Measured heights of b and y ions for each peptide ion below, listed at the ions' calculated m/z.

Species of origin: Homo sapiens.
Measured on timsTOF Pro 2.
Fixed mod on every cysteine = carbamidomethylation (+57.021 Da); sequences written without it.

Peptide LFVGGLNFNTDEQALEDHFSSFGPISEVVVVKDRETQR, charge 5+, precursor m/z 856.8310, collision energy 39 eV
m/z 261.1598 rel 34 annotation b2
m/z 360.2282 rel 27 annotation b3
m/z 417.2496 rel 20 annotation b4
m/z 474.2711 rel 27 annotation b5
m/z 565.8174 rel 49 annotation y9(2+)
m/z 587.3552 rel 34 annotation b6
m/z 615.3517 rel 69 annotation y10(2+)
m/z 664.8859 rel 22 annotation y11(2+)
m/z 689.3689 rel 21 annotation y5
m/z 701.3981 rel 35 annotation b7
m/z 729.4072 rel 48 annotation y12(2+)
m/z 772.9232 rel 100 annotation y13(2+)
m/z 804.3959 rel 36 annotation y6
m/z 829.4652 rel 33 annotation y14(2+)
m/z 848.4665 rel 59 annotation b8
m/z 877.9916 rel 38 annotation y15(2+)
m/z 906.5023 rel 23 annotation y16(2+)
m/z 962.5094 rel 5 annotation b9
m/z 980.0366 rel 24 annotation y17(2+)
m/z 1023.5526 rel 24 annotation y18(2+)
m/z 1031.5592 rel 4 annotation y8
m/z 1063.5571 rel 24 annotation b10
m/z 1067.0686 rel 30 annotation y19(2+)
m/z 1074.5052 rel 27 annotation b19(2+)
m/z 1140.6028 rel 25 annotation y20(2+)
m/z 1161.5374 rel 38 annotation b21(2+)
m/z 1178.5841 rel 27 annotation b11
m/z 1209.1322 rel 21 annotation y21(2+)
m/z 1235.0715 rel 20 annotation b22(2+)
m/z 1263.5823 rel 39 annotation b23(2+)
m/z 1307.6266 rel 15 annotation b12
m/z 1331.1670 rel 29 annotation y23(2+)
m/z 1368.6506 rel 20 annotation b25(2+)
m/z 1423.2275 rel 14 annotation y25(2+)

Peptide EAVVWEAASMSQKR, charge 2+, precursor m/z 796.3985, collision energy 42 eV
m/z 300.1554 rel 57 annotation b3
m/z 399.2238 rel 31 annotation b4
m/z 518.3045 rel 55 annotation y4
m/z 585.3031 rel 40 annotation b5
m/z 649.3450 rel 21 annotation y5
m/z 714.3457 rel 43 annotation b6
m/z 736.3770 rel 100 annotation y6
m/z 785.3828 rel 36 annotation b7
m/z 807.4141 rel 21 annotation y7
m/z 856.4199 rel 23 annotation b8
m/z 878.4512 rel 43 annotation y8
m/z 943.4520 rel 52 annotation b9
m/z 1007.4938 rel 80 annotation y9
m/z 1193.5731 rel 36 annotation y10
m/z 1292.6416 rel 17 annotation y11

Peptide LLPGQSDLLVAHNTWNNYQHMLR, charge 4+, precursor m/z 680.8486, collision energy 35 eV
m/z 278.6548 rel 85 annotation y4(2+)
m/z 419.2435 rel 22 annotation y3
m/z 556.3024 rel 100 annotation y4
m/z 681.8222 rel 26 annotation y10(2+)
m/z 684.3610 rel 37 annotation y5
m/z 711.3672 rel 25 annotation b7
m/z 738.8437 rel 48 annotation y11(2+)
m/z 842.8917 rel 46 annotation y13(2+)
m/z 847.4243 rel 40 annotation y6
m/z 892.4259 rel 12 annotation y14(2+)
m/z 937.4814 rel 26 annotation b17(2+)
m/z 948.9680 rel 43 annotation y15(2+)
m/z 961.4672 rel 49 annotation y7
m/z 1075.5101 rel 34 annotation y8
m/z 1106.5394 rel 62 annotation y18(2+)
m/z 1199.0795 rel 36 annotation y20(2+)
m/z 1261.5895 rel 24 annotation y9
m/z 1476.6801 rel 41 annotation y11

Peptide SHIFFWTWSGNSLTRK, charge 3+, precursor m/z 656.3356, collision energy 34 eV
m/z 302.6925 rel 98 annotation y5(2+)
m/z 303.2139 rel 51 annotation y2
m/z 338.1823 rel 50 annotation b3
m/z 404.2616 rel 16 annotation y3
m/z 431.7407 rel 70 annotation y8(2+)
m/z 485.2507 rel 38 annotation b4
m/z 524.7803 rel 48 annotation y9(2+)
m/z 575.3042 rel 30 annotation y10(2+)
m/z 604.3777 rel 39 annotation y5
m/z 632.3191 rel 52 annotation b5
m/z 718.4206 rel 45 annotation y6
m/z 725.8306 rel 42 annotation b12(2+)
m/z 775.4421 rel 54 annotation y7
m/z 815.4122 rel 28 annotation y13(2+)
m/z 818.3984 rel 27 annotation b6
m/z 862.4741 rel 100 annotation y8
m/z 871.9543 rel 6 annotation y14(2+)
m/z 919.4461 rel 37 annotation b7
m/z 1048.5535 rel 45 annotation y9
m/z 1149.6011 rel 19 annotation y10
m/z 1335.6804 rel 5 annotation y11

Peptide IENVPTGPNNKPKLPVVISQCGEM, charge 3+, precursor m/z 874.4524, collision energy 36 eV
m/z 243.1339 rel 60 annotation b2
m/z 279.1009 rel 61 annotation y2
m/z 357.1768 rel 61 annotation b3
m/z 456.2453 rel 42 annotation b4
m/z 496.1530 rel 37 annotation y4
m/z 553.2980 rel 46 annotation b5
m/z 624.2116 rel 12 annotation y5
m/z 695.3779 rel 35 annotation b13(2+)
m/z 711.2437 rel 35 annotation y6
m/z 751.9199 rel 26 annotation b14(2+)
m/z 824.3277 rel 32 annotation y7
m/z 849.9805 rel 40 annotation b16(2+)
m/z 899.5147 rel 45 annotation b17(2+)
m/z 923.3961 rel 23 annotation y8
m/z 956.0568 rel 51 annotation b18(2+)
m/z 999.5728 rel 38 annotation b19(2+)
m/z 1035.0295 rel 52 annotation y19(2+)
m/z 1036.5059 rel 38 annotation b10
m/z 1063.6021 rel 46 annotation b20(2+)
m/z 1083.5559 rel 100 annotation y20(2+)
m/z 1119.5173 rel 35 annotation y10
m/z 1133.0901 rel 20 annotation y21(2+)
m/z 1143.6173 rel 28 annotation b21(2+)
m/z 1164.6007 rel 28 annotation b11
m/z 1172.1281 rel 27 annotation b22(2+)
m/z 1190.1116 rel 32 annotation y22(2+)
m/z 1236.6494 rel 33 annotation b23(2+)
m/z 1254.6329 rel 33 annotation y23(2+)
m/z 1457.7491 rel 29 annotation y13

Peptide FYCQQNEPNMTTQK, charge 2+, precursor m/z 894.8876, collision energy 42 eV
m/z 376.2191 rel 100 annotation y3
m/z 477.2668 rel 51 annotation y4
m/z 599.2283 rel 77 annotation b4
m/z 722.3502 rel 37 annotation y6
m/z 819.4029 rel 35 annotation y7
m/z 841.3298 rel 39 annotation b6
m/z 948.4455 rel 18 annotation y8
m/z 970.3723 rel 12 annotation b7
m/z 1062.4884 rel 40 annotation y9
m/z 1190.5470 rel 18 annotation y10
m/z 1312.5085 rel 19 annotation b10
m/z 1318.6056 rel 11 annotation y11
m/z 1478.6362 rel 16 annotation y12

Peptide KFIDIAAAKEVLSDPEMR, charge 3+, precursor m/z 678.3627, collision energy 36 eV
m/z 389.2547 rel 51 annotation b3
m/z 504.2816 rel 40 annotation b4
m/z 532.2548 rel 38 annotation y4
m/z 544.3110 rel 100 annotation b10(2+)
m/z 593.8452 rel 50 annotation b11(2+)
m/z 617.3657 rel 21 annotation b5
m/z 647.2817 rel 34 annotation y5
m/z 708.8612 rel 48 annotation y13(2+)
m/z 734.3138 rel 60 annotation y6
m/z 822.9167 rel 64 annotation y15(2+)
m/z 830.4771 rel 27 annotation b8
m/z 847.3978 rel 71 annotation y7
m/z 879.4587 rel 29 annotation y16(2+)
m/z 946.4662 rel 48 annotation y8
m/z 952.9930 rel 60 annotation y17(2+)
m/z 1075.5088 rel 66 annotation y9
m/z 1203.6038 rel 48 annotation y10
m/z 1274.6409 rel 7 annotation y11

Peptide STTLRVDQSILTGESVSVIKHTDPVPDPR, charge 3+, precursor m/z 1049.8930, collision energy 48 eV
m/z 272.1717 rel 80 annotation y2
m/z 680.3726 rel 46 annotation y6
m/z 686.8752 rel 18 annotation b13(2+)
m/z 751.3965 rel 65 annotation b14(2+)
m/z 773.4152 rel 53 annotation b7
m/z 780.4307 rel 57 annotation y14(2+)
m/z 795.3995 rel 23 annotation y7
m/z 888.4680 rel 49 annotation y16(2+)
m/z 896.4472 rel 32 annotation y8
m/z 901.4738 rel 51 annotation b8
m/z 1033.5061 rel 49 annotation y9
m/z 1161.6011 rel 50 annotation y10
m/z 1177.1398 rel 100 annotation b22(2+)
m/z 1214.6740 rel 7 annotation b11
m/z 1234.6532 rel 52 annotation b23(2+)
m/z 1373.7535 rel 39 annotation y12
m/z 1438.7537 rel 56 annotation b27(2+)
m/z 1588.8177 rel 48 annotation b15

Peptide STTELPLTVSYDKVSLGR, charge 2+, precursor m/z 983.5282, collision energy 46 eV
m/z 432.2565 rel 76 annotation y4
m/z 629.3141 rel 100 annotation b6
m/z 659.4199 rel 49 annotation y6
m/z 742.3981 rel 65 annotation b7
m/z 774.4468 rel 46 annotation y7
m/z 937.5101 rel 20 annotation y8
m/z 1024.5422 rel 45 annotation y9
m/z 1123.6106 rel 44 annotation y10
m/z 1224.6583 rel 46 annotation y11
m/z 1337.7423 rel 45 annotation y12
m/z 1434.7952 rel 36 annotation y13
m/z 1534.7999 rel 41 annotation b14

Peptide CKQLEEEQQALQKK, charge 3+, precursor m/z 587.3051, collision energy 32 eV
m/z 275.2078 rel 84 annotation y2
m/z 289.1329 rel 65 annotation b2
m/z 330.1627 rel 43 annotation b5(2+)
m/z 403.2664 rel 40 annotation y3
m/z 417.1915 rel 85 annotation b3
m/z 422.2560 rel 57 annotation y7(2+)
m/z 459.2053 rel 57 annotation b7(2+)
m/z 486.7773 rel 41 annotation y8(2+)
m/z 516.3504 rel 39 annotation y4
m/z 523.2346 rel 48 annotation b8(2+)
m/z 530.2755 rel 46 annotation b4
m/z 587.2639 rel 32 annotation b9(2+)
m/z 587.3875 rel 58 annotation y5
m/z 615.8199 rel 100 annotation y10(2+)
m/z 659.3181 rel 91 annotation b5
m/z 672.3619 rel 40 annotation y11(2+)
m/z 715.4461 rel 56 annotation y6
m/z 736.3912 rel 81 annotation y12(2+)
m/z 743.3538 rel 21 annotation b12(2+)
m/z 788.3607 rel 48 annotation b6
m/z 800.4387 rel 50 annotation y13(2+)
m/z 843.5047 rel 50 annotation y7
m/z 917.4033 rel 49 annotation b7
m/z 972.5473 rel 23 annotation y8
m/z 1045.4619 rel 25 annotation b8
m/z 1101.5898 rel 5 annotation y9
m/z 1230.6324 rel 32 annotation y10
m/z 1244.5576 rel 24 annotation b10
m/z 1357.6416 rel 16 annotation b11
m/z 1485.7002 rel 32 annotation b12

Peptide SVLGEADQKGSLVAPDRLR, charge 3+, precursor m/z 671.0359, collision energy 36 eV
m/z 288.2030 rel 21 annotation y2
m/z 300.1918 rel 33 annotation b3
m/z 328.6956 rel 28 annotation y5(2+)
m/z 357.2133 rel 20 annotation b4
m/z 413.7483 rel 21 annotation y7(2+)
m/z 444.3041 rel 24 annotation y3
m/z 486.2558 rel 22 annotation b5
m/z 513.8063 rel 6 annotation y9(2+)
m/z 542.3171 rel 23 annotation y10(2+)
m/z 606.3646 rel 24 annotation y11(2+)
m/z 642.8433 rel 29 annotation b13(2+)
m/z 656.3839 rel 30 annotation y5
m/z 670.3939 rel 81 annotation y12(2+)
m/z 727.4210 rel 27 annotation y6
m/z 727.9073 rel 51 annotation y13(2+)
m/z 763.4259 rel 36 annotation y14(2+)
m/z 826.4894 rel 12 annotation y7
m/z 827.9472 rel 36 annotation y15(2+)
m/z 856.4579 rel 100 annotation y16(2+)
m/z 912.9999 rel 74 annotation y17(2+)
m/z 928.4734 rel 17 annotation b9
m/z 985.4949 rel 30 annotation b10
m/z 1072.5270 rel 13 annotation b11
m/z 1083.6270 rel 17 annotation y10
m/z 1355.7166 rel 14 annotation b14
m/z 1567.7963 rel 13 annotation b16

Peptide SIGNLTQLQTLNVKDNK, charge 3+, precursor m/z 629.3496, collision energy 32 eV
m/z 603.3461 rel 34 annotation y5
m/z 650.8646 rel 100 annotation y11(2+)
m/z 717.3890 rel 37 annotation y6
m/z 843.4626 rel 55 annotation y15(2+)
m/z 931.5207 rel 43 annotation y8
m/z 955.5208 rel 38 annotation b9
m/z 1172.6633 rel 62 annotation y10
m/z 1283.6954 rel 36 annotation b12

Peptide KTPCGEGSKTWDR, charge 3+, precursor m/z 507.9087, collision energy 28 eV
m/z 230.1499 rel 24 annotation b2
m/z 353.1876 rel 29 annotation y5(2+)
m/z 425.2143 rel 39 annotation y7(2+)
m/z 476.2252 rel 40 annotation y3
m/z 518.2463 rel 83 annotation y9(2+)
m/z 577.2729 rel 33 annotation y4
m/z 598.2617 rel 59 annotation y10(2+)
m/z 646.7880 rel 100 annotation y11(2+)
m/z 697.3119 rel 64 annotation y12(2+)
m/z 705.3679 rel 19 annotation y5
m/z 792.3999 rel 23 annotation y6
m/z 817.3509 rel 15 annotation b8
m/z 849.4213 rel 16 annotation y7
m/z 945.4459 rel 10 annotation b9
m/z 978.4639 rel 12 annotation y8
m/z 1035.4854 rel 8 annotation y9
m/z 1195.5160 rel 32 annotation y10

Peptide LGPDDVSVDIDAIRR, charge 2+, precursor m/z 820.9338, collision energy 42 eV
m/z 515.3412 rel 82 annotation y4
m/z 743.4523 rel 72 annotation y6
m/z 783.3883 rel 28 annotation b8
m/z 898.4153 rel 90 annotation b9
m/z 1011.4993 rel 100 annotation b10
m/z 1126.5262 rel 82 annotation b11